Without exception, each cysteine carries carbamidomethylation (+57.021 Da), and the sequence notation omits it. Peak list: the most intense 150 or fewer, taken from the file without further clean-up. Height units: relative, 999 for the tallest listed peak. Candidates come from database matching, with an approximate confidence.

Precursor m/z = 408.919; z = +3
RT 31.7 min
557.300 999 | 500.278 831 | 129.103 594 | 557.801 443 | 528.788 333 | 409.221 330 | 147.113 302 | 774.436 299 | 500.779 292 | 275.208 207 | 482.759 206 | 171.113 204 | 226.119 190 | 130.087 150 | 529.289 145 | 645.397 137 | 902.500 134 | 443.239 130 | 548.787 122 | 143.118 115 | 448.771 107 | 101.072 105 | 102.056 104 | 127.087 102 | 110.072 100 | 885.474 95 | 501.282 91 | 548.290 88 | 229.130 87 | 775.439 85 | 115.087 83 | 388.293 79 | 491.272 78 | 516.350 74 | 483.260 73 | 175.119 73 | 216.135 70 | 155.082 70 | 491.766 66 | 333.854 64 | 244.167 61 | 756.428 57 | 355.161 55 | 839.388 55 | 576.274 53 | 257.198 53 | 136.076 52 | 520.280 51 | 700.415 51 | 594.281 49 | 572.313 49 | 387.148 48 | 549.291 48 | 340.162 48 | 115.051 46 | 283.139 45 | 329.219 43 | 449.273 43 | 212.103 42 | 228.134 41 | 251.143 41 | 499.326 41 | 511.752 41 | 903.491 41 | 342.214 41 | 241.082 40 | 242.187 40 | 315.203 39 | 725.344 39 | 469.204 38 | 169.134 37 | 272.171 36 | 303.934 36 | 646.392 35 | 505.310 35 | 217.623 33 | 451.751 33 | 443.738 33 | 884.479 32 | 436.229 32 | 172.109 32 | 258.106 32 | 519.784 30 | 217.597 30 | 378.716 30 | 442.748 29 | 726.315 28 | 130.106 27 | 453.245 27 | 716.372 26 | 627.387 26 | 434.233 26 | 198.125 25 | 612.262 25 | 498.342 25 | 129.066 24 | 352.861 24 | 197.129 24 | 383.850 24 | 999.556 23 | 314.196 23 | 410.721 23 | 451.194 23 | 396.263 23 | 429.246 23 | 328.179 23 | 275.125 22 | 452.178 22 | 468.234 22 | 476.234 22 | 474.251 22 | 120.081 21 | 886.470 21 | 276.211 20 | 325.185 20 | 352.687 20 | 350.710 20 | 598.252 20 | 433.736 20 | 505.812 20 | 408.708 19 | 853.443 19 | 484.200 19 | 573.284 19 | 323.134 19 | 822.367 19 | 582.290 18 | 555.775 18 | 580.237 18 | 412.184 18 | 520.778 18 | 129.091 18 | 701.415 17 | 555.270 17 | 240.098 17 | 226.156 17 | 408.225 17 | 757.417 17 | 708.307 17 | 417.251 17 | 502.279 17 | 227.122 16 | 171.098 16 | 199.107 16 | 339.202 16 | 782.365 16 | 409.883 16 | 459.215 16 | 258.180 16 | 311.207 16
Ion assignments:
101.072 → immonium Q
175.119 → y(1)
198.125 → b(2)-H2O
199.107 → b(2)-NH3
216.135 → b(2)
251.143 → y(4)++
311.207 → b(3)-H2O
329.219 → b(3)
350.710 → y(6)++
448.771 → y(8)++
449.273 → y(8)++ isotope
505.310 → y(9)++
505.812 → y(9)++ isotope
572.313 → y(5)
700.415 → y(6)
701.415 → y(6) isotope
Proposed sequence: SKIPVKAPTQR (90%)
Chemical formula: C54H97N17O15 | Bonds covered: 6 of 10 | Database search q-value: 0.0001 | From protein: Ankyrin-2 (Ank2, Q8C8R3) | Position in protein: 3299-3309 | Order taken from the database: S1-K2, P4-V5, P8-Q10

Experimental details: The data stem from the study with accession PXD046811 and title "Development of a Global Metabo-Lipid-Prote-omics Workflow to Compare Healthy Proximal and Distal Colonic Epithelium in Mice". Sampled organism(s): Mus musculus. MTBE/MeOH/NH4Cl extraction; protein pellet lysed in urea, reduced, alkylated, trypsin digested, C18 desalted; nanoLC Q Exactive HF-X, DDA, positive mode. Sample details: genotype: wild type; health: healthy. The digestion used trypsin. Setup: Q Exactive HF-X, HCD.